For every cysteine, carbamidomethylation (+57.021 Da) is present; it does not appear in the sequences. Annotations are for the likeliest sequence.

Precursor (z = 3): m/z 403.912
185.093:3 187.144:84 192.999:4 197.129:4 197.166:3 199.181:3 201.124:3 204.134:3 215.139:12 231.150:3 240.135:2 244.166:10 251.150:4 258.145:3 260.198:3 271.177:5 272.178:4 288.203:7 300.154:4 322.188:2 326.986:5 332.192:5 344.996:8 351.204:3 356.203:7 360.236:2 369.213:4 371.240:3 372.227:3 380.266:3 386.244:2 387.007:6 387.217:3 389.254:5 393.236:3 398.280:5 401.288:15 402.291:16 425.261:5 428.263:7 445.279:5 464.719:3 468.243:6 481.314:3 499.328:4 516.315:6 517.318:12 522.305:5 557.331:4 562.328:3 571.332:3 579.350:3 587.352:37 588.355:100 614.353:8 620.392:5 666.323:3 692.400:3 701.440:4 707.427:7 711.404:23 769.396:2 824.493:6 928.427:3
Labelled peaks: 244.166 is y2; 387.217 is y3; 557.331 is y5; 614.353 is y6; 711.404 is y7; 356.203 is y7++; 824.493 is y8; 258.145 is b3; 386.244 is b4; 499.328 is b5; 517.318 is y10-H2O++; 240.135 is b3-H2O; 369.213 is b4-NH3; 481.314 is b5-H2O; 579.350 is b6-NH3; 692.400 is b8-H2O
Sequence: TGVKLPGGLE[+14.0157]PK, probability 0.90
PTMs: methylation on E10; Formula: C55H96N14O16; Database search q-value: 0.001; Protein: Insulin-like growth factor-binding protein 4 (IGFBP4, P22692); Position in protein: 233-244; Taxon: Homo sapiens; Neutral mass: 1208.714 Da

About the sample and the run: Sample species: Homo sapiens. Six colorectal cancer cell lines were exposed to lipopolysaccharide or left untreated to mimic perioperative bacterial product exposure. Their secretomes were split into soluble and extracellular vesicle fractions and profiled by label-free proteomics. Recorded for this sample: health: colorectal cancer. For digestion, trypsin was used. Fragmentation was carried out by HCD, with Q Exactive as the instrument.